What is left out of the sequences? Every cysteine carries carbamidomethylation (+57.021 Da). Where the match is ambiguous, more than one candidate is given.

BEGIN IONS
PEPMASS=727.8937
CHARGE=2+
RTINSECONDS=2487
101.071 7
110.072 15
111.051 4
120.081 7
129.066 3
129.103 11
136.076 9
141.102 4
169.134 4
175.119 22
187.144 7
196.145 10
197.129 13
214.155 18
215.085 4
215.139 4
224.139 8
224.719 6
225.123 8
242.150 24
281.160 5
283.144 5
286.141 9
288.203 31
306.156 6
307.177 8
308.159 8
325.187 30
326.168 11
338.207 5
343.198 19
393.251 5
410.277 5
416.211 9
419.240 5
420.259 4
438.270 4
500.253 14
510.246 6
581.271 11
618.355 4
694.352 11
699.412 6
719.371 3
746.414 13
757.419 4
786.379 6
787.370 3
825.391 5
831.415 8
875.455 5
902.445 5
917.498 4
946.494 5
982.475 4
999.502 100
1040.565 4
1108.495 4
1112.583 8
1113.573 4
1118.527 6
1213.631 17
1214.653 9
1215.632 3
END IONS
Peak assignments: 175.12 [y1] | 581.27 [y5] | 694.35 [y6] | 831.42 [y7] | 416.21 [y7^2+] | 902.45 [y8] | 999.50 [y9] | 500.25 [y9^2+] | 1112.58 [y10] | 1213.63 [y11] | 242.15 [b2] | 343.20 [b3] | 982.48 [y9-NH3] | 224.14 [b2-H2O] | 225.12 [b2-NH3] | 325.19 [b3-H2O] | 326.17 [b3-NH3] | 438.27 [b4-H2O] | 101.07 [a1] | 214.16 [a2] | 719.37 [prec-NH3^2+] | 187.14 [int LT-CO] | 197.13 [int LT-H2O] | 215.14 [int LT] | 306.16 [int PAH] | 419.24 [int IPAH] | 110.07 [imm H] | 136.08 [imm Y]
Interpretation: QLTIPAHLAYGDR
Confidence: 99%
Alternatives: nothing close
Modifications: none
Precursor mass error: +3.5 ppm
Share of listed intensity explained: 64%
Backbone bonds with an ion: 8 of 12
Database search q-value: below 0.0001
Observed mass: 1453.773 Da
Residues whose order the peaks leave open: Q1-L2, A9-D12

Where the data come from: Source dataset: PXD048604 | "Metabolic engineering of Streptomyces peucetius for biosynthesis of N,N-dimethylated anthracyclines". In terms of species, the sample is from Streptomyces peucetius subsp. caesius. The proteins were cleaved with trypsin. Tandem mass spectra were obtained on Q Exactive HF by means of HCD fragmentation.